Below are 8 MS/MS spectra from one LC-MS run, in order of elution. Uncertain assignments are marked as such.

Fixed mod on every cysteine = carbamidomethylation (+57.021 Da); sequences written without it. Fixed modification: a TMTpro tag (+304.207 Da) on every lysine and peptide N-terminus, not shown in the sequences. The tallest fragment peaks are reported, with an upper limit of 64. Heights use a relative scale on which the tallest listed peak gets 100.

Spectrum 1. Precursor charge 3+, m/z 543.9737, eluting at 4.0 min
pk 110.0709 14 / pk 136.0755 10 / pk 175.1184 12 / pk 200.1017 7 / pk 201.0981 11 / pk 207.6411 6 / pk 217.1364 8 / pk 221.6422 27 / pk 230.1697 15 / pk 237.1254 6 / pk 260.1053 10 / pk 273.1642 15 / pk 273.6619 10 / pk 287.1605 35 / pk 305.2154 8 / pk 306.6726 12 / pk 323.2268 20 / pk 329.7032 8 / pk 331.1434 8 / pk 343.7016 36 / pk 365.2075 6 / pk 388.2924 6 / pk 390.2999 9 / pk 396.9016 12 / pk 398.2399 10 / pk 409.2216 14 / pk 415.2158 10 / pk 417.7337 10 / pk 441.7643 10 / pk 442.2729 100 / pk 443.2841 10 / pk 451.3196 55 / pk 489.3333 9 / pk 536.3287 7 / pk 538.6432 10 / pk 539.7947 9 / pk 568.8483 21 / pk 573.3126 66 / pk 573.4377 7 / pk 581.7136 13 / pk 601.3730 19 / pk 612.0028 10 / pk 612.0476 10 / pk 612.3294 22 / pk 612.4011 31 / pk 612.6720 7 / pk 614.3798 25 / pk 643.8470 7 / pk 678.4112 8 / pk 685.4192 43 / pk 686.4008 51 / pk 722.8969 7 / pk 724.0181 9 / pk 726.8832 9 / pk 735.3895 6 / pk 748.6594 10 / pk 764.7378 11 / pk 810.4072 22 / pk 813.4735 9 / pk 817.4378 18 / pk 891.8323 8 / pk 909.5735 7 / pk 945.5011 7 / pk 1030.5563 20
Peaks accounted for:
451.3196  y1 +K
614.3798  y2 +Y
685.4192  y3 +A
813.4735  y4 +Q
442.2729  b1 +H
221.6422  b1²⁺
573.3126  b2 +M
287.1605  b2²⁺
686.4008  b3 +L
343.7016  b3²⁺
817.4378  b4 +M
409.2216  b4²⁺
945.5011  b5 +Q
200.1017  QA internal
260.1053  MQ internal
331.1434  MQA internal
110.0709  immonium H
136.0755  immonium Y
305.2154  whole tag
Top hit: HMLMQAYK 0.99
Chemical formula: C61[13C]14H122N14[15N]4O17S2
Monoisotopic mass: 1628.9028 Da
Backbone bonds with an ion: 7 of 7
From protein: LanC-like protein 2 (LANCL2, Q9NS86)
Location: 329-336
Taxon: Homo sapiens

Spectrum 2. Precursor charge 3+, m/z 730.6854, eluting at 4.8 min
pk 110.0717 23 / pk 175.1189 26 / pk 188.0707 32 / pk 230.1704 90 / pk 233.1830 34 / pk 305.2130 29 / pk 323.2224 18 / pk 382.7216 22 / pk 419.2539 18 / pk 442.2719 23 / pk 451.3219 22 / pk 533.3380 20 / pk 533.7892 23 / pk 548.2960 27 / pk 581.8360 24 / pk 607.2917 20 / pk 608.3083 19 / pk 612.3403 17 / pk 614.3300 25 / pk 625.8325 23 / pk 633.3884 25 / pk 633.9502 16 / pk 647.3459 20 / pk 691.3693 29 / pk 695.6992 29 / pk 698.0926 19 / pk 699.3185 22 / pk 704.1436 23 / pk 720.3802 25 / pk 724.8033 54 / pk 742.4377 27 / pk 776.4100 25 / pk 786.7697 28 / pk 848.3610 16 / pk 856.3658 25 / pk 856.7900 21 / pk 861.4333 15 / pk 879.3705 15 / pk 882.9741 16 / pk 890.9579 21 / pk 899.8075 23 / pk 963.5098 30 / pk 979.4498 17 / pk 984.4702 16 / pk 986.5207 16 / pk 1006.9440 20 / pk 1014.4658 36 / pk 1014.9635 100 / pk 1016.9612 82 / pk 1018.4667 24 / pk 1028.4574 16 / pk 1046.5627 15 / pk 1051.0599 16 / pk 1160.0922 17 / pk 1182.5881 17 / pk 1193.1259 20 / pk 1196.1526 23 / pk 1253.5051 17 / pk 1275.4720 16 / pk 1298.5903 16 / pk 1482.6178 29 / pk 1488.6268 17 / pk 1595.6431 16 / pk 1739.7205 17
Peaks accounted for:
451.3219  y1 +K
742.4377  y3 +YQ
986.5207  y5 +ED
419.2539  b1 +N
548.2960  b2 +E
776.4100  b4 +ID
1739.7205  b11
699.3185  y8-NH3²⁺
633.3884  a3
305.2130  whole tag
Top hit: NEIDNYEEDYQK and a sodium ion in place of a proton (+21.982 Da), position not fixed by the fragments 0.40

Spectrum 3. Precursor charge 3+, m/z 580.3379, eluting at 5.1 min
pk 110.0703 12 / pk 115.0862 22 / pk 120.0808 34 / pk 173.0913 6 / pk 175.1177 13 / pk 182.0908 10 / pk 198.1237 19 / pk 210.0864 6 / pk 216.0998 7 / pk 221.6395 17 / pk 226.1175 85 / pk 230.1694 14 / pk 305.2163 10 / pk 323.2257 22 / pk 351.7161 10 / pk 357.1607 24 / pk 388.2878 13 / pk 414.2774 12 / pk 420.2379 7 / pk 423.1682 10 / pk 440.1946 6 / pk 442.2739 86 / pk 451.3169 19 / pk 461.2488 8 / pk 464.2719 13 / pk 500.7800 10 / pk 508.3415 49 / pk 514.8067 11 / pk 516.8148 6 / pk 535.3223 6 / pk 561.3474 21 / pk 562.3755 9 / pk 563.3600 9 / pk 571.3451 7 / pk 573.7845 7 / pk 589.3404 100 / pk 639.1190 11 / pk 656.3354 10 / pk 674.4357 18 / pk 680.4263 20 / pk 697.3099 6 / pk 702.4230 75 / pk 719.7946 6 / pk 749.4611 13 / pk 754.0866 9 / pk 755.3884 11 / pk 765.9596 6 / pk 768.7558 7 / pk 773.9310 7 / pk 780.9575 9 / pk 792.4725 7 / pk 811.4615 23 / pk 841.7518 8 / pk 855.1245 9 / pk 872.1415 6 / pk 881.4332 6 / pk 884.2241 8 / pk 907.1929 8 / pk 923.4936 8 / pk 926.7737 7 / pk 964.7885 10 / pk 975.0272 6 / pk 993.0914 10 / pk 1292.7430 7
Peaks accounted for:
451.3169  y1 +K
508.3415  y2 +G
680.4263  y4 +TA
811.4615  y5 +M
442.2739  b1 +H
221.6395  b1²⁺
589.3404  b2 +F
702.4230  b3 +I
351.7161  b3²⁺
464.2719  b5²⁺ +PQ
414.2774  a1
561.3474  a2
674.4357  a3
173.0913  TA internal
198.1237  PQ-CO internal
226.1175  PQ internal
357.1607  PQM internal
110.0703  immonium H
120.0808  immonium F
305.2163  whole tag
Top hit: HFIPQMTAGK via the M+1 peak 0.99
Chemical formula: C67[13C]14H130N16[15N]4O19S
Monoisotopic mass: 1736.9893 Da
Backbone bonds with an ion: 7 of 9
From protein: Long-chain specific acyl-CoA dehydrogenase, mitochondrial (ACADL, P28330)
Location: 156-165
Taxon: Homo sapiens

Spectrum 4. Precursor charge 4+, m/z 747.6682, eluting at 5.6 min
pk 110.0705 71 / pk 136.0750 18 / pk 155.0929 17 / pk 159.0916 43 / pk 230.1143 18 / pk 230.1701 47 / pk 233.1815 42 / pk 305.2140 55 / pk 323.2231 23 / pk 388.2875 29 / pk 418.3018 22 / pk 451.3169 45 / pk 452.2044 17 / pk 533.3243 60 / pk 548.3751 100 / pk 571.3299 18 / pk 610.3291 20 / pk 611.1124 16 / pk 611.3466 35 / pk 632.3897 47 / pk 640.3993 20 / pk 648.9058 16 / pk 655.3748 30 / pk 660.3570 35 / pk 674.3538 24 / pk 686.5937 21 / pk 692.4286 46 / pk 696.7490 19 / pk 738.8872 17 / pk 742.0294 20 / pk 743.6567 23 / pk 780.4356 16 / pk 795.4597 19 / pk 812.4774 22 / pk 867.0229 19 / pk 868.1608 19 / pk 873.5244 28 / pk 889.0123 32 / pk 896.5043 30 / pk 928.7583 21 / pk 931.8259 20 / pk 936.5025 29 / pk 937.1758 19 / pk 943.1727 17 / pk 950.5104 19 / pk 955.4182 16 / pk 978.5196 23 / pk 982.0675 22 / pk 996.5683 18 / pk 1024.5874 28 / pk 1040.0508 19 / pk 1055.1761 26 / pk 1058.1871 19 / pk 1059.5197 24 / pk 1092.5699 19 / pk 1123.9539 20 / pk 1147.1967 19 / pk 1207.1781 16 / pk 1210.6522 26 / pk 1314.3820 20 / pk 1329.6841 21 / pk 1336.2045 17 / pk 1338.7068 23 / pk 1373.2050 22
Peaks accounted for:
451.3169  y1 +K
548.3751  y2 +P
648.9058  y6²⁺
692.4286  y7²⁺ +S
889.0123  y10²⁺ +HQQ
982.0675  y11²⁺ +W
418.3018  b1 +L
533.3243  b2 +D
632.3897  b3 +V
795.4597  b4 +Y
896.5043  b5 +T
1210.6522  b7 +QW
674.3538  b8²⁺ +H
640.3993  y6-NH3²⁺
1329.6841  b8-H2O
452.2044  QWH internal
110.0705  immonium H
136.0750  immonium Y
159.0916  immonium W
305.2140  whole tag
Top hit: LDVYTQWHQQSQSTKPK via the M+1 peak 0.99
Chemical formula: C116[13C]21H215N29[15N]6O38
Monoisotopic mass: 2985.6494 Da
Backbone bonds with an ion: 12 of 16
From protein: Palladin (PALLD, Q8WX93)
Location: 1323-1339
Taxon: Homo sapiens

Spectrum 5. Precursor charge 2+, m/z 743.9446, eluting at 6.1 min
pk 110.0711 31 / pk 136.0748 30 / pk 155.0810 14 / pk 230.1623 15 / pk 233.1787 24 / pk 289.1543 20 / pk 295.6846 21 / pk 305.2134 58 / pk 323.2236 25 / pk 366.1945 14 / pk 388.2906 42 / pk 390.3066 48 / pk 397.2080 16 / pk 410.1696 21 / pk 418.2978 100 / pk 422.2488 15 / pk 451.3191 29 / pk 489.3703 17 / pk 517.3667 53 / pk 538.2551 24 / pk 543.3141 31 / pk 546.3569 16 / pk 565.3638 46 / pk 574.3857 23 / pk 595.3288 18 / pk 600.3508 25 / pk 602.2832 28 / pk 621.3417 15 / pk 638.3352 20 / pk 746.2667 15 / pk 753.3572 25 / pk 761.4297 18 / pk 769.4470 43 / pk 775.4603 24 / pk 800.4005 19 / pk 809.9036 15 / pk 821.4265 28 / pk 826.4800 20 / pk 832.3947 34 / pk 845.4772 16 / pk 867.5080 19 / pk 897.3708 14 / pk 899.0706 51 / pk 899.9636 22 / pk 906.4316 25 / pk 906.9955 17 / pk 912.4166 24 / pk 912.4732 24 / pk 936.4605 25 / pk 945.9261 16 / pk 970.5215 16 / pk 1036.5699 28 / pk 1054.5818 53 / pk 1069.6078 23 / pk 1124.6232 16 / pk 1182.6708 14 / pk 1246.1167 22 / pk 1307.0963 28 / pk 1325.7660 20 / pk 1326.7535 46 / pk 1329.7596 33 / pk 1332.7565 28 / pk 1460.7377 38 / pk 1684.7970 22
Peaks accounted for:
451.3191  y1 +K
565.3638  y3 +GG
769.4470  y5 +GF
826.4800  y6 +G
970.5215  y8 +GS
1069.6078  y9 +V
418.2978  b1 +L
517.3667  b2 +V
574.3857  b3 +G
775.4603  b6 +SGG
1036.5699  b9 +FGG
390.3066  a1
489.3703  a2
305.2134  whole tag
Top hit: LVGSGGFGGK 0.99
Chemical formula: C55[13C]14H113N13[15N]4O18
Monoisotopic mass: 1485.8801 Da
Backbone bonds with an ion: 8 of 9
From protein: Peroxisomal multifunctional enzyme type 2 (HSD17B4, P51659)
Location: 463-472
Taxon: Homo sapiens

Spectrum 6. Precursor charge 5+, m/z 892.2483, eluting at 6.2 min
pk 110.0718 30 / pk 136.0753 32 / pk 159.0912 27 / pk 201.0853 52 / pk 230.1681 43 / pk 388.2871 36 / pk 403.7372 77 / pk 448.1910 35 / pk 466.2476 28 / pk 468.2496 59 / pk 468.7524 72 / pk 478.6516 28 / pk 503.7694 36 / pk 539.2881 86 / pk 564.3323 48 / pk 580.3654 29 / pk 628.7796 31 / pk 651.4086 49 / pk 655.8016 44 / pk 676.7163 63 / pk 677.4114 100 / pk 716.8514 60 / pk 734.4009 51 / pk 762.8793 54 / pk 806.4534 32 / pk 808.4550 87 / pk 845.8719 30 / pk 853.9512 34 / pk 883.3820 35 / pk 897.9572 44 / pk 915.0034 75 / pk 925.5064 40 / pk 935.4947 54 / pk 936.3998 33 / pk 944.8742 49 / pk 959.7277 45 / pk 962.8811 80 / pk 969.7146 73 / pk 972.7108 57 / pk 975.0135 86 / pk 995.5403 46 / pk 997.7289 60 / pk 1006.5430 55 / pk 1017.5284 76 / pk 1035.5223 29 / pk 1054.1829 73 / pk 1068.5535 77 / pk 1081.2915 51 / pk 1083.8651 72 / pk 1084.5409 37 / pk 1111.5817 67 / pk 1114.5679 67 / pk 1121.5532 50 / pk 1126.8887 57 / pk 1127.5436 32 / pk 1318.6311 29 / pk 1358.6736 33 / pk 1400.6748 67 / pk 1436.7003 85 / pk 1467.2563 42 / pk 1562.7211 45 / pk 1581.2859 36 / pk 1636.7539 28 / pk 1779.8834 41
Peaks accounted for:
580.3654  y2 +EK
651.4086  y3 +A
1083.8651  y21³⁺
1126.8887  y22³⁺ +E
564.3323  b3 +TTG
677.4114  b4 +L
806.4534  b5 +E
935.4947  b6 +E
1006.5430  b7 +A
1581.2859  y20-NH3²⁺
1114.5679  precursor⁴⁺
Top hit: TTGLEEAAEAETAKDN[Deamidated]GEAEDQEEKEDAEK via the M+2 peak 0.85
Chemical formula: C161[13C]28H304N38[15N]8O75
Monoisotopic mass: 4454.2090 Da
Backbone bonds with an ion: 9 of 29
From protein: SRSF protein kinase 2 (SRPK2, P78362)
Location: 327-356
Taxon: Homo sapiens

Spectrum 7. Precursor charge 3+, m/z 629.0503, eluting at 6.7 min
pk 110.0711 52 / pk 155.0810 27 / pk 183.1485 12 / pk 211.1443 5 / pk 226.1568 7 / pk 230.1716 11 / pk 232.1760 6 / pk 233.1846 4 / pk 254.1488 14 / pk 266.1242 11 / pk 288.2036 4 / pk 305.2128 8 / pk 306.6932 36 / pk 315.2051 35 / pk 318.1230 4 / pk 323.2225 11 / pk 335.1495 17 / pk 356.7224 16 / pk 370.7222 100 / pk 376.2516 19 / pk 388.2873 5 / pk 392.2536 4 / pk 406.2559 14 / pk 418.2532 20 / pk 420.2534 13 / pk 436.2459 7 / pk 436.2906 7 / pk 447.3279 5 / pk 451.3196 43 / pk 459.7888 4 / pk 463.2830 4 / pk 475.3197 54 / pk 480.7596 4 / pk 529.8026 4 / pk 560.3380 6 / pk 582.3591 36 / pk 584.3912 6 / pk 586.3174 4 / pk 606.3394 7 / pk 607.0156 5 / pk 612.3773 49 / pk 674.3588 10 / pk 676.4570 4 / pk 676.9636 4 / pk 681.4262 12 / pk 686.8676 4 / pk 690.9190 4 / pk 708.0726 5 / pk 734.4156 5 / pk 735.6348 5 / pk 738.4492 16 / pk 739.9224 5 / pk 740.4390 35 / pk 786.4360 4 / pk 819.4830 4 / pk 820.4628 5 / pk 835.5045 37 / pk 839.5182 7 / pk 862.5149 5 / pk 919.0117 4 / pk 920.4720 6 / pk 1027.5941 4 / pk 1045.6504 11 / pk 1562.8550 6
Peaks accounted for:
451.3196  y1 +K
582.3591  y2 +M
681.4262  y3 +V
738.4492  y4 +G
835.5045  y5 +P
418.2532  y5²⁺
1045.6504  y7 +PL
376.2516  b1 +A
475.3197  b2 +V
612.3773  b3 +H
306.6932  b3²⁺
740.4390  b4 +Q
370.7222  b4²⁺
420.2534  b5²⁺ +V
447.3279  a2
584.3912  a3
155.0810  PG internal
183.1485  PL-CO internal
211.1443  PL internal
254.1488  PGV internal
266.1242  HQ internal
110.0711  immonium H
305.2128  whole tag
Top hit: AVHQVPLPGVMK via the M+1 peak 0.99
Chemical formula: C74[13C]14H148N18[15N]4O20S
Monoisotopic mass: 1883.1312 Da
Backbone bonds with an ion: 10 of 11
From protein: Carnosine synthase 1 (CARNS1, A5YM72)
Location: 541-552
Taxon: Homo sapiens

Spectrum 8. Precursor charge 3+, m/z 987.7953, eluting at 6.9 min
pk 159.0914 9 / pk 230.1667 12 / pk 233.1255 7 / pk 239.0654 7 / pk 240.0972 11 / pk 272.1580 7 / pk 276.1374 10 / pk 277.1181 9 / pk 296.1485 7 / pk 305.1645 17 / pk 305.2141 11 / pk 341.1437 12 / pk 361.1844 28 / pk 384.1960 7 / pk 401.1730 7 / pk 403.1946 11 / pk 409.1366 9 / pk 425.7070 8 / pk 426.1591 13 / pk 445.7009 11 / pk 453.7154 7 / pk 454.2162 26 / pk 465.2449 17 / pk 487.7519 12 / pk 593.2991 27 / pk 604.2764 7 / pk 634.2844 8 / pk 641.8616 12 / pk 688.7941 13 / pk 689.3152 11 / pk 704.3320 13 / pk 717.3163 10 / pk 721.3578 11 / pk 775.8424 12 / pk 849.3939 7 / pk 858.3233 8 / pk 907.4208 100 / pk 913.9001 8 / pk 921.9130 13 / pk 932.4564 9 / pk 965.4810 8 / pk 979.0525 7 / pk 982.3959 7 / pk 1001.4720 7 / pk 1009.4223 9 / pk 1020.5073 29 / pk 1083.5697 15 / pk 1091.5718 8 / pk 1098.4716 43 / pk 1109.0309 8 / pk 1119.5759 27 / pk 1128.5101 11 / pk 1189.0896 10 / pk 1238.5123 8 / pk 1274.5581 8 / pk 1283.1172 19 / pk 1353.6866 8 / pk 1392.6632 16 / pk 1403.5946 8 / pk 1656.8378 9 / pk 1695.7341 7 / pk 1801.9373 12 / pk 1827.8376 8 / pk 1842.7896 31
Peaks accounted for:
1274.5581  y9
1403.5946  y10 +E
1842.7896  y15
921.9130  y15²⁺
465.2449  b1 +C
593.2991  b2 +Q
721.3578  b3 +Q
907.4208  b5 +EG
1020.5073  b6 +L
1119.5759  b7 +V
1109.0309  b17²⁺
277.1181  y2-NH3
704.3320  b3-NH3
341.1437  PEGG internal
159.0914  immonium W
305.2141  whole tag
Top hit: CQQEGLVPEGGVEEERDHWQQF 0.90
Chemical formula: C121[13C]7H190N34[15N]2O43S
Monoisotopic mass: 2960.3684 Da
Backbone bonds with an ion: 9 of 21
From protein: F-box only protein 2 (FBXO2, Q9UK22)
Location: 92-113
Taxon: Homo sapiens

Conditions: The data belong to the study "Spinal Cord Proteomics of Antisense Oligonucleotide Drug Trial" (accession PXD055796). In terms of species, the sample is from Homo sapiens. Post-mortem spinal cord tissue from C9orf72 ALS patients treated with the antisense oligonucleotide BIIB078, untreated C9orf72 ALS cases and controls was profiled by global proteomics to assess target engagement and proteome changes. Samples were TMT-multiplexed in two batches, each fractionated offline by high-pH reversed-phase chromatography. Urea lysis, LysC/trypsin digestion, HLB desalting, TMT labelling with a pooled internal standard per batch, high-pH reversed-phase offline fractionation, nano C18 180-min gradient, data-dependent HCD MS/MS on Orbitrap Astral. The sample: run type: fraction series; material: spinal cord tissue; extract: high-pH reversed-phase peptide fraction; fraction: 28. The peptides come from proteins digested with trypsin. These are HCD spectra acquired on Orbitrap Astral.